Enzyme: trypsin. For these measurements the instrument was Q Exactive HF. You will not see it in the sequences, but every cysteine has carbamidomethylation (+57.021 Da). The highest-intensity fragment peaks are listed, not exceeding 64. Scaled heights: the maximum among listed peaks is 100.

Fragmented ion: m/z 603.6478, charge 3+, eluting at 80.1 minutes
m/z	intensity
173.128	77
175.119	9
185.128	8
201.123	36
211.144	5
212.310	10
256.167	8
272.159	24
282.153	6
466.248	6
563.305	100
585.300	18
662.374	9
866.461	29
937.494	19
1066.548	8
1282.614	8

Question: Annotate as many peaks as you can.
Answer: {"y1 +R": 175.119, "y4 +GPH": 466.248, "y5 +P": 563.305, "y5²⁺": 282.153, "y6 +V": 662.374, "y8 +GF": 866.461, "y9 +A": 937.494, "y10 +E": 1066.548, "y12 +TD": 1282.614, "b2 +SL": 201.123, "b3 +A": 272.159, "a2": 173.128, "int. LA": 185.128, "int. LAA": 256.167}

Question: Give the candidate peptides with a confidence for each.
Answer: SLAALATDEAGFVPGPHR
Match confidence: almost certain, 99%
Other contenders: none

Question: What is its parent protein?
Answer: L-glutamate gamma-semialdehyde dehydrogenase (MLI01_22490, A0A4Y4BAM9, Microbacterium maritypicum), residues 452 to 469; it is shared, with other genes numbering 3.